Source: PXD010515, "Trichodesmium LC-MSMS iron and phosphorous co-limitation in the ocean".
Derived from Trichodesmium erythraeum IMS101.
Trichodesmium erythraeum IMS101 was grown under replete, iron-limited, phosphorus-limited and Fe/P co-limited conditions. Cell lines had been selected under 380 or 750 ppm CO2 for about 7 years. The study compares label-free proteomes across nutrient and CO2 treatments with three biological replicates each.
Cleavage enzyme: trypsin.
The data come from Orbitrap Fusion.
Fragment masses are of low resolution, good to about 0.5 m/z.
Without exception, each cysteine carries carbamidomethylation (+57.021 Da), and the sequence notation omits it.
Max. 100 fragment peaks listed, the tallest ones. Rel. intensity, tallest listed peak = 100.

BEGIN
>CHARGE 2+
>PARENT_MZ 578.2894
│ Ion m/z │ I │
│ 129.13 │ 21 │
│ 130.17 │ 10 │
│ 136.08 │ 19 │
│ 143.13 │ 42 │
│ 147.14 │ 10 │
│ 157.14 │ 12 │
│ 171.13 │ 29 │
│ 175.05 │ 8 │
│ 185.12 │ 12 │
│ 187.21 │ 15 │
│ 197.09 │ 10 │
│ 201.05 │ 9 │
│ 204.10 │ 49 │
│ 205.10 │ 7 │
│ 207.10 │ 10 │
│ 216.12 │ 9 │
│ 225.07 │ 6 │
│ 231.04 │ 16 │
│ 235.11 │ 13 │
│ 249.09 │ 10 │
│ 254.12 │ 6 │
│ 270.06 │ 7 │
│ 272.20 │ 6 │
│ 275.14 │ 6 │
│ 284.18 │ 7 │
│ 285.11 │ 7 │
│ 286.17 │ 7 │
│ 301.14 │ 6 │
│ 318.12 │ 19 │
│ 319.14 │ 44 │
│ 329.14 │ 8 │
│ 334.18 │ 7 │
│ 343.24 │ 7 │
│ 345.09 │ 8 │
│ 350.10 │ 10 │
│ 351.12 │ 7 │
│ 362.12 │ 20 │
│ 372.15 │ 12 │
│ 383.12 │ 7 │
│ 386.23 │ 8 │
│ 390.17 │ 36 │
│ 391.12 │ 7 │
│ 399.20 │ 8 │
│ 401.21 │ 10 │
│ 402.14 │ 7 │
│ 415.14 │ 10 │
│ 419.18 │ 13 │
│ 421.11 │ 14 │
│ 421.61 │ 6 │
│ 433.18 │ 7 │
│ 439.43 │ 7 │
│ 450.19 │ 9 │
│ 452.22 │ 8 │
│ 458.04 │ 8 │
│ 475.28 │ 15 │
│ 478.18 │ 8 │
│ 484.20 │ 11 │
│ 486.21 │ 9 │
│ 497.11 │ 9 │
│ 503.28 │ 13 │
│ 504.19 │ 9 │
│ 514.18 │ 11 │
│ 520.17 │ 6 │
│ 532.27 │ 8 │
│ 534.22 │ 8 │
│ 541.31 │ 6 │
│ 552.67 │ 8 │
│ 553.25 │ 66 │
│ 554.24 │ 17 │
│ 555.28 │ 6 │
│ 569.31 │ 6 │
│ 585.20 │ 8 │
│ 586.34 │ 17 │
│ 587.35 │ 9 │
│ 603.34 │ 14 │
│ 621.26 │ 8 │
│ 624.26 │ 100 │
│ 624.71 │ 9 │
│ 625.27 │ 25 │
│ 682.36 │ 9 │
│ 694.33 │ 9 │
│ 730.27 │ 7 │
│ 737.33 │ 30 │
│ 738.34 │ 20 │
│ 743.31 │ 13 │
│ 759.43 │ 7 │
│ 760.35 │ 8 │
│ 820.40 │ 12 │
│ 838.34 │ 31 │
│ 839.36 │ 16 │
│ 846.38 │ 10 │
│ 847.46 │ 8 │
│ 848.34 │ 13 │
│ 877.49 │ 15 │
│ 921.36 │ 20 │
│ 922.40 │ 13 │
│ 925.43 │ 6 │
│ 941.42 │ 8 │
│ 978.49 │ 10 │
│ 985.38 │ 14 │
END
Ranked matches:
#1 GLM[Oxidation]TIAYADGK [99%]
Molecular formula: C50H82N12O17S
Calculated mass: 1154.5642 Da
Matched intensity: 45%
Bonds covered: 9 of 10
Measured neutral mass: 1154.564 Da
Order not fixed by the main ion series: G1-L2
Matched peaks: immonium Y at 136.08; a2 at 143.13; y1 at 147.14; b2 at 171.13; y2 at 204.10; y3-H2O at 301.14; b3 at 318.12; y3 at 319.14; y4-H2O at 372.15; y4 at 390.17; b4-H2O at 401.21; b4 at 419.18; b5-H2O at 514.18; b5 at 532.27; y5 at 553.25; y5 isotope at 554.24; precursor-H2O++ at 569.31; b6-H2O at 585.20; b6 at 603.34; y6 at 624.26; y7 at 737.33; y8 at 838.34; y8 isotope at 839.36; y9 at 985.38